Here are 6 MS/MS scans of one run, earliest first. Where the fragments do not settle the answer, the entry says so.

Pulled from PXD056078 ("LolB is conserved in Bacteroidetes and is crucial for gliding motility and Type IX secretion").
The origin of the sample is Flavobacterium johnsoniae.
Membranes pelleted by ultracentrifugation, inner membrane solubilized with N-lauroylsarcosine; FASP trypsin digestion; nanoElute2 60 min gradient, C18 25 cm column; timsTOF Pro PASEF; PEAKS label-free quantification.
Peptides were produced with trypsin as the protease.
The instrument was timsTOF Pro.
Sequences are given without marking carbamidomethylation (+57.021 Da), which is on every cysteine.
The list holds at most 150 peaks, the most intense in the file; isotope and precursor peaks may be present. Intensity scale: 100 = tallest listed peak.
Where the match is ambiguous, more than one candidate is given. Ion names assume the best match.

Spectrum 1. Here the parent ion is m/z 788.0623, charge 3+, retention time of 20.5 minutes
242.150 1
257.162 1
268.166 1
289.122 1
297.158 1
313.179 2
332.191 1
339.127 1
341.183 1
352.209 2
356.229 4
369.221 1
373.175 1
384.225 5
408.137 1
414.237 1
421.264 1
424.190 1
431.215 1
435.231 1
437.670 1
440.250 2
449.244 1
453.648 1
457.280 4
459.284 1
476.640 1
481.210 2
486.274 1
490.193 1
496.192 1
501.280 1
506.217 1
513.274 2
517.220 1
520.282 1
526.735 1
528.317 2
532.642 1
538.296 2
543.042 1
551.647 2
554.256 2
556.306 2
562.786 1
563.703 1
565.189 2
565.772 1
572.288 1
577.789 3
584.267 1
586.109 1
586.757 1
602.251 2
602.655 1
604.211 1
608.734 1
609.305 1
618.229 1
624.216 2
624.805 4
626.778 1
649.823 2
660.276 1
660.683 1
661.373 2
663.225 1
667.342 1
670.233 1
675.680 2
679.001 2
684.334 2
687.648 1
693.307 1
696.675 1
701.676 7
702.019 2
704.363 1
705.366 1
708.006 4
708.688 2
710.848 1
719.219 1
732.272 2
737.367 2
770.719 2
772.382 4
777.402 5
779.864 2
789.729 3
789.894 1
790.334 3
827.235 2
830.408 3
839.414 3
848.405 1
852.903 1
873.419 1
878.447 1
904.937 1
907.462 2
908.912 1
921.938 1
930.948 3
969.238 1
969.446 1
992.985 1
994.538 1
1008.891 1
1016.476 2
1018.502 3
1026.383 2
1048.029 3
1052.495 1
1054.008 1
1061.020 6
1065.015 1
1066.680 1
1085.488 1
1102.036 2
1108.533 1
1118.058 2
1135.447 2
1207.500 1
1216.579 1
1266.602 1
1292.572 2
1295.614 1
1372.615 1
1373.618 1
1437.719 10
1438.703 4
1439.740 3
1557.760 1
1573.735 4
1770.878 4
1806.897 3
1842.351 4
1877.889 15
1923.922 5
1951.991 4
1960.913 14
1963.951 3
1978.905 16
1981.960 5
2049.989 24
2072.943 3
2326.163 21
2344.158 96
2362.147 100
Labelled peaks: 1018.502 is y9, 839.414 is y14^2, 1877.889 is y16, 2049.989 is y18, 1061.020 is y19^2, 242.150 is b3, 384.225 is b5, 556.306 is b7, 772.382 is b9, 1065.015 is b20^2, 1108.533 is b21^2, 830.408 is y14-H2O^2, 930.948 is y16-NH3^2, 1960.913 is y17-H2O, 1016.476 is y18-H2O^2, 1052.495 is y19-NH3^2, 538.296 is b7-H2O, 667.342 is b8-H2O, 356.229 is a5, 528.317 is a7
Likeliest peptide: AGLAATAESYKQH[+15.9949]NQDLINSSK
Confidence: very low, 35%
Competing matches: other (moderate, 65%)
Measured neutral mass: 2361.165 Da

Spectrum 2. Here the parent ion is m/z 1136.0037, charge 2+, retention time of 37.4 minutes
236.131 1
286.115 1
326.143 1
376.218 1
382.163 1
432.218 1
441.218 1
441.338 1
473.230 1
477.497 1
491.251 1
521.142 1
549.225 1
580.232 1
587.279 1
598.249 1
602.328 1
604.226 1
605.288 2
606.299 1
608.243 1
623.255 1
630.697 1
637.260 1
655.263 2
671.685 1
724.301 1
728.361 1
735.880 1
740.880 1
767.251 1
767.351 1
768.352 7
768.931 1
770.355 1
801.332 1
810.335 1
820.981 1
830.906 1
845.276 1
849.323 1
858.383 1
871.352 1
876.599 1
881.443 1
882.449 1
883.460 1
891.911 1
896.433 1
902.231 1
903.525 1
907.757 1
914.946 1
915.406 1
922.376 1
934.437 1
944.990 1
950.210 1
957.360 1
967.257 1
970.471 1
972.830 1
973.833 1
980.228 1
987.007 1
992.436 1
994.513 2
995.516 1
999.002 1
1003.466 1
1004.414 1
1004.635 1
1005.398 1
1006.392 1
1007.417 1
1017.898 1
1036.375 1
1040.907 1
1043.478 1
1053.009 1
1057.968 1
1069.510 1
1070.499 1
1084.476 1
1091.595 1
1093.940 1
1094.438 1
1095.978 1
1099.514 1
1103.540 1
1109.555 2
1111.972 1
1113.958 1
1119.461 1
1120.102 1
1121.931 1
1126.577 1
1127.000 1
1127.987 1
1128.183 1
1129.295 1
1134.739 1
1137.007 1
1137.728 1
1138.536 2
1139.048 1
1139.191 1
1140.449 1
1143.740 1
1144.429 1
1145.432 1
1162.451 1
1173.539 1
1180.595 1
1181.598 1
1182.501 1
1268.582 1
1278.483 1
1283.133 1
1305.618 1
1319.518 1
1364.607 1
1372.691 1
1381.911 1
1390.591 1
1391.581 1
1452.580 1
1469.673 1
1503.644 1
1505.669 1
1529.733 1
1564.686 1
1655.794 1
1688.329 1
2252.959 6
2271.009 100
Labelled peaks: 376.218 is y3, 491.251 is y4, 605.288 is y6, 768.352 is y7, 881.443 is y8, 994.513 is y9, 1109.555 is y10, 1180.595 is y11, 1529.733 is y14, 598.249 is b5, 655.263 is b6, 1004.414 is b9, 1162.451 is b11, 1390.591 is b13, 1503.644 is b14, 473.230 is y4-H2O, 587.279 is y6-H2O, 1364.607 is y13-H2O, 580.232 is b5-H2O, 637.260 is b6-H2O, 724.301 is b7-H2O, 871.352 is b8-H2O, 1127.000 is precursor-H2O^2, 2271.009 is precursor, 995.516 is y9 M+1, 1181.598 is y11 M+1
Likeliest peptide: LDH[+15.9949]SEGSFDSADLIYGGDTQK
Confidence: very low, 35%
Competing matches: other (moderate, 65%)
Measured neutral mass: 2269.993 Da

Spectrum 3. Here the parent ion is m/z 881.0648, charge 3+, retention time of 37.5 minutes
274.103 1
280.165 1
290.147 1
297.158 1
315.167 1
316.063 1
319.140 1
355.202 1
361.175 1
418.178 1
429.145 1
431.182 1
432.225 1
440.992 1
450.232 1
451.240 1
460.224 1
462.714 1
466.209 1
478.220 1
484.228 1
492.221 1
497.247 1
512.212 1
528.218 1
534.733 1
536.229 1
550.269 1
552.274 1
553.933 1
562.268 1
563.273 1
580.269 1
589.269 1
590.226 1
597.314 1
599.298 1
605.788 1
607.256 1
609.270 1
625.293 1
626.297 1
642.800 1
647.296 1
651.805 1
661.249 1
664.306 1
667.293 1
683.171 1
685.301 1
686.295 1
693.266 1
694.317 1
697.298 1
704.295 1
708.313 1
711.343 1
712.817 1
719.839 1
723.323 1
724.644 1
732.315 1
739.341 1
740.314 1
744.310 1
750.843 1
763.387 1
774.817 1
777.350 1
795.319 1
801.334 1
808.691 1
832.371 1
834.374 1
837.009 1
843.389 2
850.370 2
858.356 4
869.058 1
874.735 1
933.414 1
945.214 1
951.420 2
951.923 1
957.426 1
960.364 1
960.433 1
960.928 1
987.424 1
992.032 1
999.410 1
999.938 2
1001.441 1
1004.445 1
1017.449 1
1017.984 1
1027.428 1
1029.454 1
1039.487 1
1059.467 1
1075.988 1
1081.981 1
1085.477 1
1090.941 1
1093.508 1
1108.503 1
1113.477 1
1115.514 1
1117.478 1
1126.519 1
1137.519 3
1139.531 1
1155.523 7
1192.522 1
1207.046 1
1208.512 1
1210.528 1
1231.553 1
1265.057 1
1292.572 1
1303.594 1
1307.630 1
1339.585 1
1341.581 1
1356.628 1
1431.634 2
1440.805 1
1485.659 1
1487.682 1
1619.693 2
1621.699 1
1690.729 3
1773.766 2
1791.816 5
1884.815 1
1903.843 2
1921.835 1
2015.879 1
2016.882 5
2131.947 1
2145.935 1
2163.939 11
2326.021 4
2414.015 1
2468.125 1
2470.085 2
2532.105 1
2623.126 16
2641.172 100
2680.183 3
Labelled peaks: 290.147 is y2, 492.221 is y4, 607.256 is y5, 744.310 is y6, 801.334 is y7, 858.356 is y8, 957.426 is y9, 1155.523 is y11, 651.805 is y12^2, 1431.634 is y13, 1619.693 is y15, 1690.729 is y16, 1791.816 is y17, 960.433 is y18^2, 2016.882 is y19, 2163.939 is y20, 2414.015 is y22, 315.167 is b4, 625.293 is b6, 850.370 is b8, 951.420 is b9, 1210.528 is b12, 1339.585 is b13, 1017.984 is b20^2, 590.226 is y5-NH3, 1137.519 is y11-H2O, 642.800 is y12-H2O^2, 1773.766 is y17-H2O, 999.938 is y19-H2O^2, 2145.935 is y20-H2O, 297.158 is b4-H2O, 460.224 is b5-H2O, 704.295 is b7-H2O, 832.371 is b8-H2O, 933.414 is b9-H2O, 1004.445 is b10-H2O, 1192.522 is b12-H2O, 2131.947 is b21-H2O, 2641.172 is precursor, 361.175 is int(TAST), 626.297 is b6 M+1, 960.928 is y18^2 M+1
Likeliest peptide: LGGSYFN[-17.0265]QTASTEFPTVGGHDAMDR
Confidence: very low, 25%
Competing matches: LGGSYFNQ[-17.0265]TASTEFPTVGGHDAMDR (very low, 15%); other (low, 60%)
The site of the modification is ambiguous.
Measured neutral mass: 2640.173 Da

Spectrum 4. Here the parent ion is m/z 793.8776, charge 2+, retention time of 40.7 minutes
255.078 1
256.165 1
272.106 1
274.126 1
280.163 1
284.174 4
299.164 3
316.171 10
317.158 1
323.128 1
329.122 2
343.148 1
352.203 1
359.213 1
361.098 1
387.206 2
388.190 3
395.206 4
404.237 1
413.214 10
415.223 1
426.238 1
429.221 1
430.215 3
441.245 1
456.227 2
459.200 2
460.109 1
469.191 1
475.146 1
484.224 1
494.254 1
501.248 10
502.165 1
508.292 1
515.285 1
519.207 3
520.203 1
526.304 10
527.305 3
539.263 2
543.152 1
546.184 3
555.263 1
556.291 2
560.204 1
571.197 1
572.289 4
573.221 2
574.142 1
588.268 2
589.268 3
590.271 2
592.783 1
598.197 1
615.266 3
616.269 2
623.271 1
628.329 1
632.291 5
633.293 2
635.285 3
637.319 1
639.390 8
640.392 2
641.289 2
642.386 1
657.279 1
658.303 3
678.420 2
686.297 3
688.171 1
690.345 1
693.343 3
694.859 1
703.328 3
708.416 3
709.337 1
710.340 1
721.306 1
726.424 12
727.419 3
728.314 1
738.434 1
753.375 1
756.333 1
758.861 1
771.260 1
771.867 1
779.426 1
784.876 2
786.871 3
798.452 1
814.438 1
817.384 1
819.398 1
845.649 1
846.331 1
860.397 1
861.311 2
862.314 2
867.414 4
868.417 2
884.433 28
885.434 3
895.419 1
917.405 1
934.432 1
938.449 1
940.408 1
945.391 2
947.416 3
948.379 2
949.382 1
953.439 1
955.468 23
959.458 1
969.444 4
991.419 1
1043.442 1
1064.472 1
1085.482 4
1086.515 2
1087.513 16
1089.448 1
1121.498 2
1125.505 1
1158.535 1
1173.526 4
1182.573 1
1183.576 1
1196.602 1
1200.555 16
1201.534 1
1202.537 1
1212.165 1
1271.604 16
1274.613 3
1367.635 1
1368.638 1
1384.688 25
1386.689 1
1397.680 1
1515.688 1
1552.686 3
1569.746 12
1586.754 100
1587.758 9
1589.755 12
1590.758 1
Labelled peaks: 284.174 is y2, 413.214 is y3, 526.304 is y4, 639.390 is y5, 708.416 is y6, 1086.515 is y9, 1200.555 is y10, 1271.604 is y11, 1384.688 is y12, 316.171 is b3, 387.206 is b4, 501.248 is b5, 948.379 is b9, 395.206 is y3-H2O, 508.292 is y4-H2O, 1367.635 is y12-NH3, 484.224 is b5-NH3, 1043.442 is b10-H2O, 359.213 is a4, 784.876 is precursor-H2O^2, 1586.754 is precursor, 343.148 is int(CS[-18.0106]L), 430.215 is int(MLAN), 527.305 is y4 M+1, 640.392 is y5 M+1, 949.382 is b9 M+1, 1368.638 is y12-NH3 M+1, 1587.758 is precursor M+1
Likeliest peptide: AMLANM[+15.9949]ACS[-18.0106]LIEHK
Confidence: low, 40%
Competing matches: AMLANMACS[-18.0106]LIEH[+15.9949]K (very low, 35%); other (very low, 25%)
The site of the modification is ambiguous.
Measured neutral mass: 1585.741 Da

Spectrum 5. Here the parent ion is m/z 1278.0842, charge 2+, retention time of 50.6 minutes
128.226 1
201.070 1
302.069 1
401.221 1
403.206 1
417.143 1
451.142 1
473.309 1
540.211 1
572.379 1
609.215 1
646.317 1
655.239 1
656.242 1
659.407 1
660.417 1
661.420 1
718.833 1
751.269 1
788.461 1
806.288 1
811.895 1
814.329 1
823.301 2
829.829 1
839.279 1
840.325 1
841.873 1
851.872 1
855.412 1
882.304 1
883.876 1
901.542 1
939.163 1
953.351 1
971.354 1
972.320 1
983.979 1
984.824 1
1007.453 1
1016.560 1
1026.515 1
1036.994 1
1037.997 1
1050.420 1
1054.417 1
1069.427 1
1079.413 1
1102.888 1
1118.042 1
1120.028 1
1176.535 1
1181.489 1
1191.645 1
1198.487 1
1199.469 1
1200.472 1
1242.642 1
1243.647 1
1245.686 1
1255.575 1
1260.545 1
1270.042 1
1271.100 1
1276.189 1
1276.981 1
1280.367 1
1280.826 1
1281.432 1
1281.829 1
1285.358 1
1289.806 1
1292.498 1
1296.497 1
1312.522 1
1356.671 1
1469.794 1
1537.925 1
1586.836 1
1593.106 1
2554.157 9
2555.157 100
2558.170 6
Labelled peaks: 473.309 is y4, 572.379 is y5, 659.407 is y6, 788.461 is y7, 901.542 is y8, 1016.560 is y9, 1242.642 is y11, 1469.794 is y13, 1036.994 is y19^2, 540.211 is b5, 655.239 is b6, 840.325 is b8, 971.354 is b9, 1199.469 is b11, 751.269 is b7-H2O, 823.301 is b8-NH3, 953.351 is b9-H2O, 1296.497 is b12-NH3, 2555.157 is precursor, 656.242 is b6 M+1, 1200.472 is b11 M+1, 1243.647 is y11 M+1
Likeliest peptide: GFDYGN[+0.9840]NAMDINPEDIESVNVLK
Confidence: very low, 35%
Competing matches: GFDYGNN[+0.9840]AMDINPEDIESVNVLK (very low, 15%); other (low, 50%)
The site of the modification is ambiguous.
Measured neutral mass: 2554.154 Da

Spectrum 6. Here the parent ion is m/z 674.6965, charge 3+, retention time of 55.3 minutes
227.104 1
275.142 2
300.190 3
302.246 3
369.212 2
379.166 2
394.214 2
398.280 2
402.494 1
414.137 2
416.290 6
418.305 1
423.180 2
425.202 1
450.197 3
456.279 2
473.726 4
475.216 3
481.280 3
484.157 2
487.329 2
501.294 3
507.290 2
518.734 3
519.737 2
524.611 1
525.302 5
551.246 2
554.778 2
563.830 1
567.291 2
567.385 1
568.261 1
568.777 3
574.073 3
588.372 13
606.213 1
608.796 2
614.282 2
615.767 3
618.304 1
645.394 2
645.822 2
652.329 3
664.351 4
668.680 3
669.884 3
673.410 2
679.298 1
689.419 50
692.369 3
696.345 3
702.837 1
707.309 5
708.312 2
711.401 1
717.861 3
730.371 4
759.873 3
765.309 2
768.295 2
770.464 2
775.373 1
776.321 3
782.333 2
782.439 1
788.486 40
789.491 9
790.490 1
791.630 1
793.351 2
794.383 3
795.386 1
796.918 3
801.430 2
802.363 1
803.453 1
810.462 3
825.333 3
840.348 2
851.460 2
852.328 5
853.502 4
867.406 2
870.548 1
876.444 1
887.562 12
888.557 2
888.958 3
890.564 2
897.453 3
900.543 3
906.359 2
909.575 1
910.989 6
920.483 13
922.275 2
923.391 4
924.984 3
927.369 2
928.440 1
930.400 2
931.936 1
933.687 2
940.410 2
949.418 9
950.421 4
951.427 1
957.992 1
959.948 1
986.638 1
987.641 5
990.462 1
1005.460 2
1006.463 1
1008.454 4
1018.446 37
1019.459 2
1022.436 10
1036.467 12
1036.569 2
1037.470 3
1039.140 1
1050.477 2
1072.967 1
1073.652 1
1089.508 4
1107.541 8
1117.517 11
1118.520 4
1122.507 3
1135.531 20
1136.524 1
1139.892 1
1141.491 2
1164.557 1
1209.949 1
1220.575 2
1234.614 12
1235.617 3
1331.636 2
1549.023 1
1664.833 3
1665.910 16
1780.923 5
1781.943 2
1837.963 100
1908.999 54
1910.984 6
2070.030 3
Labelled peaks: 416.290 is y4, 487.329 is y5, 588.372 is y6, 689.419 is y7, 788.486 is y8, 887.562 is y9, 986.638 is y10, 1073.652 is y11, 1780.923 is y17, 1837.963 is y18, 1908.999 is y19, 379.166 is b4, 450.197 is b5, 707.309 is b7, 949.418 is b9, 1036.467 is b10, 1135.531 is b11, 1234.614 is b12, 398.280 is y4-H2O, 770.464 is y8-H2O, 870.548 is y9-NH3, 910.989 is y18-NH3^2, 802.363 is b8-H2O, 1018.446 is b10-H2O, 1117.517 is b11-H2O, 1107.541 is a11, 668.680 is precursor-H2O^3, 708.312 is b7 M+1, 789.491 is y8 M+1, 790.490 is y8 M+2, 950.421 is b9 M+1, 951.427 is b9 M+2, 1037.470 is b10 M+1, 1118.520 is b11-H2O M+1, 1235.617 is b12 M+1
Likeliest peptide: LAGDAQELESVVVTTALGVK plus a sodium ion in place of a proton (+21.982 Da), site not determined
Confidence: high, 90%
Competing matches: nothing close
Source protein: SusC-like TonB-dependent receptor (Fjoh_0403, A5FMY7)
Position in protein: 94-113
Measured neutral mass: 2021.068 Da